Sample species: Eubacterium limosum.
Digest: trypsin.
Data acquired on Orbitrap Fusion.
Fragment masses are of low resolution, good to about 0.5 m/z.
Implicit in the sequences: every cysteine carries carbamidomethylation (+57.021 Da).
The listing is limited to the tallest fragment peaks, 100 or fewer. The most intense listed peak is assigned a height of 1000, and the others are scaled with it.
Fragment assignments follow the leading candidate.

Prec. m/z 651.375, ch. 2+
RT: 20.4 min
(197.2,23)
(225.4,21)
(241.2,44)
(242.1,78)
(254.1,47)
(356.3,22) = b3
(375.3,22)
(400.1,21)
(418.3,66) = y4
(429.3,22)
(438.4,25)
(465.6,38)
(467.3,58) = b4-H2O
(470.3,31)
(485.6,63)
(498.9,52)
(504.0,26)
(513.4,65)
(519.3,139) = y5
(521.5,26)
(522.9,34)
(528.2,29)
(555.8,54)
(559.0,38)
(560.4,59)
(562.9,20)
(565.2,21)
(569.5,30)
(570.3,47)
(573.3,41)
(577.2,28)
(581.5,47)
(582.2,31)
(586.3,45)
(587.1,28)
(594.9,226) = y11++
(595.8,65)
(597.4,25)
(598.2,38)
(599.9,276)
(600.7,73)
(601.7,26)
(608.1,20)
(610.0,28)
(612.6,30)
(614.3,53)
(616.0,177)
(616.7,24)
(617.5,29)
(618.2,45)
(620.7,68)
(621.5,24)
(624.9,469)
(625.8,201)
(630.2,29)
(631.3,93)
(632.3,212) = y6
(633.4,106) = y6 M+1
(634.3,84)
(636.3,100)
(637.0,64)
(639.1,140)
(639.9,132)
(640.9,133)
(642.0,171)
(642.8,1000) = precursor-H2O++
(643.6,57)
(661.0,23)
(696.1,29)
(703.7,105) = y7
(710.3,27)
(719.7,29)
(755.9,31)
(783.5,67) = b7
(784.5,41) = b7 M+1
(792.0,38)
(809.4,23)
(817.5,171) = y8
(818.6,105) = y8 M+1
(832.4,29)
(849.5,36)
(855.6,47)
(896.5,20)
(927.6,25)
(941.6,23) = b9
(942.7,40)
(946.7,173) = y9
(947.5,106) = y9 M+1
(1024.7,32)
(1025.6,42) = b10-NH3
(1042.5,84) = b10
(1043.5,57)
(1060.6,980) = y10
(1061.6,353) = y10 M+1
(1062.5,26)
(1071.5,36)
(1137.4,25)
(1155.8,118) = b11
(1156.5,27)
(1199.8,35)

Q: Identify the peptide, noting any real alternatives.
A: LKNENALTGTLK - very high